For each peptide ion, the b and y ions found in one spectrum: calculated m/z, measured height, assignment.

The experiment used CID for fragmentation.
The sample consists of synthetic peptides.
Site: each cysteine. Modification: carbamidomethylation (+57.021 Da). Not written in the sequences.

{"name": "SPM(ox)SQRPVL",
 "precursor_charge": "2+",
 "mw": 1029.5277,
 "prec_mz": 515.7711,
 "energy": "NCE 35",
 "moz": [185.092,231.170,306.695,328.223,332.127,350.211,352.163,400.690,419.159,423.729,450.224,472.255,484.324,547.218,612.383,699.415,703.319,800.372,846.450,899.440,943.503],
 "abundance": [0.04,0.01,0.01,0.20,0.02,0.01,0.03,0.09,0.05,0.27,1.00,0.53,0.95,0.07,0.13,0.36,0.33,0.01,0.16,0.03,0.01],
 "ion": ["b2","y2","y5^2","y3","b3","y6^2","b6^2","b7^2","b4","y7^2","b8^2","y8^2","y4","b5","y5","y6","b6","b7","y7","b8","y8"]}

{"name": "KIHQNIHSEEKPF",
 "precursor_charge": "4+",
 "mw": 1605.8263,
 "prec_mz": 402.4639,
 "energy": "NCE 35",
 "moz": [127.087,166.086,190.126,196.121,242.186,245.482,254.156,260.642,263.139,291.808,311.177,325.163,329.503,363.193,367.517,367.719,368.679,379.245,391.234,410.203,436.248,437.209,448.905,455.890,479.764,493.584,493.751,507.304,520.277,544.286,550.772,614.801,621.347,649.319,683.331,721.381,734.431,736.351,871.490,873.410,958.522,986.494],
 "abundance": [0.01,0.11,0.08,0.01,0.02,0.08,0.03,0.01,0.22,0.11,0.06,0.03,0.03,0.13,0.04,0.02,0.39,0.17,0.33,0.37,0.20,0.31,0.07,0.17,0.04,0.61,1.00,0.06,0.50,0.03,0.18,0.28,0.01,0.08,0.02,0.01,0.01,0.09,0.01,0.01,0.01,0.01],
 "ion": ["b3^3","y1","b3^2","y3^2","b2","b6^3","b4^2","y4^2","y2","y7^3","b5^2","y5^2","y8^3","b9^3","y9^3","b6^2","y6^2","b3","y3","y10^3","b7^2","y7^2","b11^3","y11^3","b8^2","y12^3","y8^2","b4","y4","b9^2","y9^2","y10^2","b5","y5","y11^2","b12^2","b6","y6","b7","y7","b8","y8"]}

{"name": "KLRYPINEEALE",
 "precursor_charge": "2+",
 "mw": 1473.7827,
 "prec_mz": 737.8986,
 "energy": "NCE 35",
 "moz": [242.186,261.145,332.182,386.247,398.287,443.269,461.224,507.790,561.351,572.311,590.267,607.830,617.309,658.404,664.372,673.851,704.310,771.488,817.394,885.531,914.447,1014.573,1077.510,1143.616,1214.653,1233.611,1327.737,1346.695],
 "abundance": [0.01,0.03,0.01,0.01,0.04,0.02,0.02,0.03,0.07,0.11,0.04,0.39,0.01,0.01,1.00,0.05,0.01,0.11,0.01,0.08,0.04,0.08,0.04,0.07,0.09,0.03,0.01,0.03],
 "ion": ["b2","y2","y3","b6^2","b3","b7^2","y4","b8^2","b4","b9^2","y5","b10^2","y10^2","b5","b11^2","y11^2","y6","b6","y7","b7","y8","b8","y9","b9","b10","y10","b11","y11"]}

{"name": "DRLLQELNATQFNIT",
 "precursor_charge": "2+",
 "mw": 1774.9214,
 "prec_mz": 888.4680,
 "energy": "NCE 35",
 "moz": [272.135,347.193,385.219,434.748,494.261,498.303,527.288,577.812,622.320,626.362,641.841,715.375,723.367,755.405,772.397,794.404,828.939,868.489,908.447,982.532,1021.531,1053.569,1150.574,1154.616,1278.632,1282.675,1391.717,1429.743,1504.801,1543.786],
 "abundance": [0.01,0.01,0.01,0.01,0.03,0.02,0.01,0.01,0.03,0.04,0.02,0.05,0.05,0.07,0.24,0.02,1.00,0.11,0.03,0.07,0.02,0.14,0.02,0.08,0.01,0.10,0.01,0.05,0.01,0.01],
 "ion": ["b2","y3","b3","b7^2","y4","b4","b9^2","b10^2","y5","b5","b11^2","b12^2","y6","b6","b13^2","y7","b14^2","b7","y8","b8","y9","b9","y10","b10","y11","b11","y12","b12","y13","b13"]}